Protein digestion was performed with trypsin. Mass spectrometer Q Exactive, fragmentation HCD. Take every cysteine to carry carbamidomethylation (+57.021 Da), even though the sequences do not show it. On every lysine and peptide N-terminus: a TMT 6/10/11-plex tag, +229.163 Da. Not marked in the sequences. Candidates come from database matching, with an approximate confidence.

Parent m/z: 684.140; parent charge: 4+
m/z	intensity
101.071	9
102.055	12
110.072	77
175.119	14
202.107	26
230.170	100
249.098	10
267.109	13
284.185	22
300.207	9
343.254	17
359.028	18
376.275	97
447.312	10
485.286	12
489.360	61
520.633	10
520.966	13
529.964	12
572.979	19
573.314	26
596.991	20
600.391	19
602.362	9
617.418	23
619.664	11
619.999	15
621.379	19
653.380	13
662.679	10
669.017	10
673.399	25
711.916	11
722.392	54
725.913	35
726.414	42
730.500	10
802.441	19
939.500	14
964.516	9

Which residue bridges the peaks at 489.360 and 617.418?
The residue matching the gap of 128.058 is glutamine (Q), residue mass 128.059.

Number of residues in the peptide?
17 amino acid residues.

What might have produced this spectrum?
LYTDLEEKHEASELQIK - near certain

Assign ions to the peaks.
[(230.17, "tag ion"), (376.28, "y1"), (110.07, "imm(H)"), (489.36, "y2"), (722.39, "b4"), (726.41, "b8^2 M+1"), (725.91, "b8^2"), (573.31, "b10^3 M+1"), (617.42, "y3"), (600.39, "y3-17"), (572.98, "b10^3"), (343.25, "b1"), (267.11, "int(HE)"), (102.06, "imm(E)"), (529.96, "b9^3"), (249.10, "int(HE-18)"), (730.50, "y4"), (964.52, "b6"), (101.07, "imm(Q)")]

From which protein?
Thyroid hormone receptor interactor 11 (Trip11, B2RY51), residues 74 to 90.